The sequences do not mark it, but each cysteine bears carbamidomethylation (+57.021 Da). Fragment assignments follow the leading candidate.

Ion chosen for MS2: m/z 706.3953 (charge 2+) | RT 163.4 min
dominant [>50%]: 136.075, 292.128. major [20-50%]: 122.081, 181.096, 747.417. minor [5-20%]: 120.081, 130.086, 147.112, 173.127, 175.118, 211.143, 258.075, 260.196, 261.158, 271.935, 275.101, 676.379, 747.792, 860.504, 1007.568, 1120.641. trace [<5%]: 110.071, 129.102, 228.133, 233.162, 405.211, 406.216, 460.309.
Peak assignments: 147.11 [y1 +K], 260.20 [y2 +I], 460.31 [y4 +SL], 676.38 [y6 +SE], 747.42 [y7 +A], 860.50 [y8 +L], 1007.57 [y9 +F], 1120.64 [y10 +I], 292.13 [b2 +YQ], 405.21 [b3 +I], 129.10 [y1-H2O], 130.09 [y1-NH3], 275.10 [b2-NH3], 233.16 [internal IF-CO], 261.16 [internal IF], 120.08 [F immonium], 136.08 [Y immonium]
Peptide call: YQIFLASESLIK (confidence 0.99)
Calculated monoisotopic mass: 1410.7759 Da | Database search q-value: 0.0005

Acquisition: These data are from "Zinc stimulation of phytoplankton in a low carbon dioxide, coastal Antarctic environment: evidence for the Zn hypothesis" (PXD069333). Proteins were cut into peptides with trypsin. These spectra were measured on Orbitrap Fusion.